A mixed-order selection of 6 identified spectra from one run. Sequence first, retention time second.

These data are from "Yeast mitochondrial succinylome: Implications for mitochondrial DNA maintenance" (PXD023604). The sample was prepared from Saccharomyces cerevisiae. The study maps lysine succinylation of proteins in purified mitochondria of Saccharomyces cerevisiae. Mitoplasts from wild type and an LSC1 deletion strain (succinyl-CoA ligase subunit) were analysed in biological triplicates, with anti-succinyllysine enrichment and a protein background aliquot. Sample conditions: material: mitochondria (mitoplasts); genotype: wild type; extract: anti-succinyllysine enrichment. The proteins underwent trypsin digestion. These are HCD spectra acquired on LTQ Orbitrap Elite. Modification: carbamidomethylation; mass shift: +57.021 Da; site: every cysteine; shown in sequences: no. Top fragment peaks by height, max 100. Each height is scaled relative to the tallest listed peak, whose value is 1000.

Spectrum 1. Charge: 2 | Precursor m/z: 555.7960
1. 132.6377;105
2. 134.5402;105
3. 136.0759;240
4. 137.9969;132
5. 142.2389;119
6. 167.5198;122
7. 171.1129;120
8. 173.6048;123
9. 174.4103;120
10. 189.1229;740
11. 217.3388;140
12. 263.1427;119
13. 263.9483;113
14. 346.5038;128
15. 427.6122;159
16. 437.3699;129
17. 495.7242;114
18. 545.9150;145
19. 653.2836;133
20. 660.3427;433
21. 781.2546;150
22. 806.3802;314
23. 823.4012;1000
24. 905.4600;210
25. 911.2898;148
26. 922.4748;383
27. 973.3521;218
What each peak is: y2 +AV 189.1229; b2 +LG 171.1129; b5 +K[Succinyl]FN 660.3427; b6 +Y 823.4012; b7 +V 922.4748; b6-NH3 806.3802; imm. Y 136.0759
Leading candidate: LGK[Succinyl]FNYVAV
Match probability: 0.90
Elution time: 124.9 minutes

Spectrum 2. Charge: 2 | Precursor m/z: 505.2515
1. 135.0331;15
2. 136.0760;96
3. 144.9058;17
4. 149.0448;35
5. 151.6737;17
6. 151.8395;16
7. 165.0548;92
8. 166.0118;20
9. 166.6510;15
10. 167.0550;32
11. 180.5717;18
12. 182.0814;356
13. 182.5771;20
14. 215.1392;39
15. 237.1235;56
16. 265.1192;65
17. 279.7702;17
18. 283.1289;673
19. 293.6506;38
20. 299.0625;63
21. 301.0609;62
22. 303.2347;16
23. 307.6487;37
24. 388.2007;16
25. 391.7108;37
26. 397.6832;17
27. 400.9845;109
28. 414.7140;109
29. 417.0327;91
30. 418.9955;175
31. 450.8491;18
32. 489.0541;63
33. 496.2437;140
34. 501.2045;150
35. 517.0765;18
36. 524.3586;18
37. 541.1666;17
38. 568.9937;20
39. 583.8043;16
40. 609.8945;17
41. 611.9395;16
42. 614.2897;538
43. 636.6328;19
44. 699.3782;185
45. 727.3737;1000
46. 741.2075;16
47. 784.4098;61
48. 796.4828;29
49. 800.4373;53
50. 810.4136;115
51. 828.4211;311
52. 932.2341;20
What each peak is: y1 +Y 182.0814; y2 +T 283.1289; b4 501.2045; b5 +L 614.2897; b5²⁺ 307.6487; b6 +I 727.3737; b7 +T 828.4211; b7²⁺ 414.7140; y2-H2O 265.1192; b7-H2O 810.4136; a6 699.3782; p-H2O²⁺ 496.2437; internal IT 215.1392; imm. Y 136.0760
Leading candidate: DRNDLITY
Match probability: 0.95
Elution time: 94.5 minutes

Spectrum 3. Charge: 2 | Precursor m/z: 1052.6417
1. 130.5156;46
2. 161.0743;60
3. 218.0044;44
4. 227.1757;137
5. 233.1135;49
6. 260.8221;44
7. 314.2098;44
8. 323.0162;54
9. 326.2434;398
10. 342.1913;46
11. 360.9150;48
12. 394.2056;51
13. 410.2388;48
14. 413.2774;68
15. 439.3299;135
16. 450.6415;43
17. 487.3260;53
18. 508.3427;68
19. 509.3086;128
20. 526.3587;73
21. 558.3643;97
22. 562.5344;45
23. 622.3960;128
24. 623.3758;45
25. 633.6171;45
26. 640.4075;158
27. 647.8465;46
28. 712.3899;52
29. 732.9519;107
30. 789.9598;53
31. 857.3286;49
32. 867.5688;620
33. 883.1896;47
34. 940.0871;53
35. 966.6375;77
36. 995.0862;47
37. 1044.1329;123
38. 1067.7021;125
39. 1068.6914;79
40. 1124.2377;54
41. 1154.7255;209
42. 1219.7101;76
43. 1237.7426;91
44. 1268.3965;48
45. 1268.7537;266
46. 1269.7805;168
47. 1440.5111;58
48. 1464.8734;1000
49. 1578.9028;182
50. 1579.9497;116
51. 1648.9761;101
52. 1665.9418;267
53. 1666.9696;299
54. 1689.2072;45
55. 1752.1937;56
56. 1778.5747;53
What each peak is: y4 487.3260; y5 +A 558.3643; y8 +PIV 867.5688; y9 +V 966.6375; y10 +T 1067.7021; y11 +S 1154.7255; y12 +N 1268.7537; y14 +PV 1464.8734; y14²⁺ 732.9519; y15 +N 1578.9028; y15²⁺ 789.9598; y16 +S 1665.9418; b2 +IL 227.1757; b3 +V 326.2434; b4 +I 439.3299; b5 +S 526.3587; b6 +N 640.4075; b5-H2O 508.3427; b6-H2O 622.3960; b6-NH3 623.3758; b12-H2O 1219.7101; p-NH3²⁺ 1044.1329; internal LVIS 413.2774; internal PIVAQ 509.3086
Leading candidate: ILVISNPVNSTVPIVAQVLK
Match probability: 0.99
Elution time: 130.9 minutes

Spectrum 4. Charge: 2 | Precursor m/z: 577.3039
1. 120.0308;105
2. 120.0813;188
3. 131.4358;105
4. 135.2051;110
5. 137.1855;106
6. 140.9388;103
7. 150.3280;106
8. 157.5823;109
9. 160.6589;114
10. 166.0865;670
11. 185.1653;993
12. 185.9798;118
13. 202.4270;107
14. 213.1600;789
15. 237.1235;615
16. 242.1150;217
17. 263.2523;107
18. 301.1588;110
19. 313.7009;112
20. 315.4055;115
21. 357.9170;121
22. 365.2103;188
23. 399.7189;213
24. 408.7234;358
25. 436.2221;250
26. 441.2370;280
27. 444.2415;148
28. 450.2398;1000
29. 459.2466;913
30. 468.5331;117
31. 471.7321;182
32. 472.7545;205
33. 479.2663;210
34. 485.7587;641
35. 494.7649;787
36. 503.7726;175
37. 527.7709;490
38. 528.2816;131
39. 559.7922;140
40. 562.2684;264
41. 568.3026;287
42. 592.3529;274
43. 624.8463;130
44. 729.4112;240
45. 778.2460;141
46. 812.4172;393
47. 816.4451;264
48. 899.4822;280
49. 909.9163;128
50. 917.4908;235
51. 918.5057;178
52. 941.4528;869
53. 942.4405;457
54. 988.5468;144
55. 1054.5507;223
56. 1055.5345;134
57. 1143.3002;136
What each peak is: y1 +F 166.0865; y2 +A 237.1235; y5 +HST 562.2684; y7 +HL 812.4172; y8 +E 941.4528; y9 +L 1054.5507; y9²⁺ 527.7709; b2 +VL 213.1600; b4 +EH 479.2663; b5 +L 592.3529; b6 +H 729.4112; b6²⁺ 365.2103; b7 +S 816.4451; b7²⁺ 408.7234; b8 +T 917.4908; b8²⁺ 459.2466; b9 +A 988.5468; b9²⁺ 494.7649; b7-H2O²⁺ 399.7189; b8-H2O 899.4822; b8-H2O²⁺ 450.2398; b9-H2O²⁺ 485.7587; a2 185.1653; p-H2O²⁺ 568.3026; imm. F 120.0813
Leading candidate: VLEHLHSTAF
Match probability: 0.99
Elution time: 80.7 minutes

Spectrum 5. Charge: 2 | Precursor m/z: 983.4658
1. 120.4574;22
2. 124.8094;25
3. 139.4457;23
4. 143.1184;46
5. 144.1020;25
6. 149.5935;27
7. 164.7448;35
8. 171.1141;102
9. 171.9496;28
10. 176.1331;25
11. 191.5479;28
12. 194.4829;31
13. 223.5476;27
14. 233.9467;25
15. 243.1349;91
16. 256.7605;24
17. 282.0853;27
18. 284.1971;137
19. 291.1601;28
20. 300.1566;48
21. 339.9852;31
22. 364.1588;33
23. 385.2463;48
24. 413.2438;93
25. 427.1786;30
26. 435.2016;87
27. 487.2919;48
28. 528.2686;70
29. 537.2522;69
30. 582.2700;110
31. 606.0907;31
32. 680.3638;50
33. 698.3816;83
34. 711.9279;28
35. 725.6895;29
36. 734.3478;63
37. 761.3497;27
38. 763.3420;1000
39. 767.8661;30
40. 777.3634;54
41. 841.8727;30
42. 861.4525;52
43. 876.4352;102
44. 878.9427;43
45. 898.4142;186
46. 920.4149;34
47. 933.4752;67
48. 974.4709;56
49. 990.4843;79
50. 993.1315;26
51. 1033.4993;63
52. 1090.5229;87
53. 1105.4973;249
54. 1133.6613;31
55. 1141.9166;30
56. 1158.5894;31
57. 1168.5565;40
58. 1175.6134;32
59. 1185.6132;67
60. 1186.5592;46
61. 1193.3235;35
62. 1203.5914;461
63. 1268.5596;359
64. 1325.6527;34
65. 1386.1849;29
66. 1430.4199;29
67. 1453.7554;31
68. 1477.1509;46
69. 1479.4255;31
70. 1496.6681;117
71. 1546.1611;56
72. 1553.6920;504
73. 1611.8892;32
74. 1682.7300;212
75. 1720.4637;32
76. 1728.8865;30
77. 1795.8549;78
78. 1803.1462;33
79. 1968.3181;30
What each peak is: y4 537.2522; y6 +PE 763.3420; y7 +I 876.4352; y8 +N 990.4843; y9 +D 1105.4973; y10 +Y 1268.5596; y11 +K[Succinyl] 1496.6681; y12 +G 1553.6920; y12²⁺ 777.3634; y13 +E 1682.7300; y13²⁺ 841.8727; y14²⁺ +L 898.4142; b2 +AV 171.1141; b3 +L 284.1971; b4 +E 413.2438; b6 +GK[Succinyl] 698.3816; b9 +YDN 1090.5229; b10 +I 1203.5914; b6-H2O 680.3638; b10-NH3 1186.5592; a2 143.1184; a4 385.2463; p-H2O²⁺ 974.4709; internal LE 243.1349; internal LEG 300.1566; internal PEHA 435.2016; internal LEGK[Succinyl] 528.2686; internal PEHAF 582.2700
Leading candidate: AVLEGK[Succinyl]YDNIPEHAFY
Match probability: 0.90
Elution time: 120.9 minutes

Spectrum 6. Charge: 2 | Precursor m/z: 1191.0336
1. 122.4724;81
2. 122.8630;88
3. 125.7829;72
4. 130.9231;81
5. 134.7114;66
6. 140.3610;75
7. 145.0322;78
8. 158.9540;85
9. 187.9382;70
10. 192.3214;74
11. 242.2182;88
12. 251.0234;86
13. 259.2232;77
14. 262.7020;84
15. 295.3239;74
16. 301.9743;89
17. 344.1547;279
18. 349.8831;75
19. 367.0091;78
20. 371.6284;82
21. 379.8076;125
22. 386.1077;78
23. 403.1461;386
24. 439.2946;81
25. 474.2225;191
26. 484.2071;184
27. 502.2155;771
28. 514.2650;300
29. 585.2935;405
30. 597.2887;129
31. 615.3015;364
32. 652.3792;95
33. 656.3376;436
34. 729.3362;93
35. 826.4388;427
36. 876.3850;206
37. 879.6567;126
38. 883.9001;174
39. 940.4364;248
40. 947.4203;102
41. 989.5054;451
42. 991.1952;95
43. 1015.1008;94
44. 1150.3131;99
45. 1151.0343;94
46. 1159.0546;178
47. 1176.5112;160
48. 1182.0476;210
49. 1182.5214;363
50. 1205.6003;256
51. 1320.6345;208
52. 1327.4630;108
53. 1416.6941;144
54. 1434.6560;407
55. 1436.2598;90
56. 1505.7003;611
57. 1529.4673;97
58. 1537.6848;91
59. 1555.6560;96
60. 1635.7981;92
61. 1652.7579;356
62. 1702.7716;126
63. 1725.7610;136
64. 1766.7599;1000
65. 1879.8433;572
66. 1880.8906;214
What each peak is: y3 +HTS 344.1547; y5 +GI 514.2650; y6 +A 585.2935; y7 +A 656.3376; y9 +GL 826.4388; y10 +Y 989.5054; y12 +SE 1205.6003; y14 +ND 1434.6560; y15 +A 1505.7003; y17 +NM[Oxidation] 1766.7599; y17²⁺ 883.9001; y18 +I 1879.8433; y18²⁺ 940.4364; b4 403.1461; b5 +V 502.2155; b6 +I 615.3015; b7 +N 729.3362; b8 +M[Oxidation] 876.3850; b9 +A 947.4203; b16 1725.7610; y17-CH4SO 1702.7716; b5-H2O 484.2071; b6-H2O 597.2887; a5 474.2225; p-H2O²⁺ 1182.0476; p-NH3²⁺ 1182.5214
Leading candidate: SADEVINM[Oxidation]ANDSEYGLAAGIHTS
Match probability: 0.99
Elution time: 113.7 minutes